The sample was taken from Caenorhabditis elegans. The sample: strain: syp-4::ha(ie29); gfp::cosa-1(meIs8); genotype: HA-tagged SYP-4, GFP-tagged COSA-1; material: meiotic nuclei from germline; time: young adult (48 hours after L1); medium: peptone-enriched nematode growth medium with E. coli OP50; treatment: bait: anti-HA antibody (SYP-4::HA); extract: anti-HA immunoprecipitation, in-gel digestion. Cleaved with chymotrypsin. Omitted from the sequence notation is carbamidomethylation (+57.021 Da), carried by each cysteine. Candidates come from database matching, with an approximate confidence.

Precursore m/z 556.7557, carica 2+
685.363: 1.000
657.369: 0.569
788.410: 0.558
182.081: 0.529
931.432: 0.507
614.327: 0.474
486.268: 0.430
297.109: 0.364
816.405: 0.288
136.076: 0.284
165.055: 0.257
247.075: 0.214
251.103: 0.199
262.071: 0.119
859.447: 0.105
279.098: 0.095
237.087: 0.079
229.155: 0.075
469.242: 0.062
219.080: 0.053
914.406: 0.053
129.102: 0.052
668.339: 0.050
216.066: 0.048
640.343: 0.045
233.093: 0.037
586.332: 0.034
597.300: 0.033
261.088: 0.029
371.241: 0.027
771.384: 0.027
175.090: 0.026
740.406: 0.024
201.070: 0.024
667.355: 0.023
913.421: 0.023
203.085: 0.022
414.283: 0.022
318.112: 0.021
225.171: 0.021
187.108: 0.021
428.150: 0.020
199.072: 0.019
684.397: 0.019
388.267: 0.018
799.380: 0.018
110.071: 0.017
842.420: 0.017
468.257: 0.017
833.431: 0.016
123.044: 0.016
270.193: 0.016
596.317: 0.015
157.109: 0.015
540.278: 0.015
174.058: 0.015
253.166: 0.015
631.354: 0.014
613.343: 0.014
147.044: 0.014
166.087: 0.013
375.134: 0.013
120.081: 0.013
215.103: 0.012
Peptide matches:
1. RLTDAGAMDY (very high)
Modifications: none
Formula: C46H73N13O17S
Calculated mass: 1111.4968 Da
Mass error: +0.0 ppm
Bond coverage: 7 of 9
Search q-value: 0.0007
Species: Caenorhabditis elegans
Fragment assignments: [(136.076, "Imm-Y"), (175.090, "int. AM-CO"), (182.081, "y1+"), (203.085, "int. AM"), (219.080, "int. MD-CO"), (247.075, "int. MD"), (253.166, "b2-NH3+"), (270.193, "b2+"), (279.098, "y2-H2O+"), (297.109, "y2+"), (318.112, "int. AMD"), (371.241, "b3+"), (375.134, "int. GAMD"), (428.150, "y3+"), (468.257, "b4-H2O+"), (469.242, "b4-NH3+"), (486.268, "b4+"), (540.278, "b5-NH3+"), (586.332, "a6+"), (596.317, "b6-H2O+"), (597.300, "b6-NH3+"), (614.327, "b6+"), (657.369, "a7+"), (667.355, "b7-H2O+"), (668.339, "b7-NH3+"), (685.363, "b7+"), (788.410, "a8+"), (799.380, "b8-NH3+"), (816.405, "b8+"), (913.421, "b9-H2O+"), (914.406, "b9-NH3+"), (931.432, "b9+")]